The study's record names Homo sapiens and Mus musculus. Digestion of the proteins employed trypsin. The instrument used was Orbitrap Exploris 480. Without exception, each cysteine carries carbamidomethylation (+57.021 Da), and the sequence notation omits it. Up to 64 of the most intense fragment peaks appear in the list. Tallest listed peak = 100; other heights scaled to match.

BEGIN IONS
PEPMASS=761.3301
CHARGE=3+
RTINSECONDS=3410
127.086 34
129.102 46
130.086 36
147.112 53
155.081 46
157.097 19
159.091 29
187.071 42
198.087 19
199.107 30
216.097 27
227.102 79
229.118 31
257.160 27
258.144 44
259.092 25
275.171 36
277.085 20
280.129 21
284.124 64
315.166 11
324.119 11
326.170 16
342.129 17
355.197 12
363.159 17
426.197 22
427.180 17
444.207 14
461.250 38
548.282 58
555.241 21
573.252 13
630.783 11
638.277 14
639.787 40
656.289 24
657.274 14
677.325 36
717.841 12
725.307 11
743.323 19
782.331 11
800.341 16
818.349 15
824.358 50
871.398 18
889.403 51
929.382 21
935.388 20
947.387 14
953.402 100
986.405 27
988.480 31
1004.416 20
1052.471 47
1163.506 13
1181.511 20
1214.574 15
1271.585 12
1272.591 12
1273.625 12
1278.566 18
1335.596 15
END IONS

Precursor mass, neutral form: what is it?
It is 2280.968 Da, since (m/z − 1.00728) × 3 gives that value.

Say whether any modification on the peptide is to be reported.
Yes - oxidation on M15.

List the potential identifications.
QSVEETSGEGPEVEM[Oxidation]ESWQK
Chance of being right: 99%

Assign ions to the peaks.
147.112 y1; 275.171 y2; 461.250 y3; 548.282 y4; 677.325 y5; 824.358 y6; 953.402 y7; 1052.471 y8; 1181.511 y9; 1278.566 y10; 639.787 y10²⁺; 1335.596 y11; 216.097 b2; 315.166 b3; 444.207 b4; 573.252 b5; 818.349 b8; 947.387 b9; 1004.416 b10; 129.102 y1-H2O; 130.086 y1-NH3; 257.160 y2-H2O; 258.144 y2-NH3; 889.403 y7-CH4SO; 935.388 y7-H2O; 1163.506 y9-H2O; 1214.574 y10-CH4SO; 630.783 y10-H2O²⁺; 1271.585 y11-CH4SO; 198.087 b2-H2O; 426.197 b4-H2O; 427.180 b4-NH3; 555.241 b5-H2O; 656.289 b6-H2O; 657.274 b6-NH3; 743.323 b7-H2O; 800.341 b8-H2O; 929.382 b9-H2O; 986.405 b10-H2O; 127.086 internal-GP-CO; 155.081 internal-GP; 187.071 internal-GE; 199.107 internal-PE-CO; 227.102 internal-PE; 229.118 internal-VE; 259.092 internal-EE; 277.085 internal-EM[Oxidation]; 284.124 internal-EGP; 326.170 internal-PEV; 159.091 imm W; 1272.591 y11-CH4SO+i

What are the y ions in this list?
y1, y2, y3, y4, y5, y6, y7, y8, y9, y10 and y11.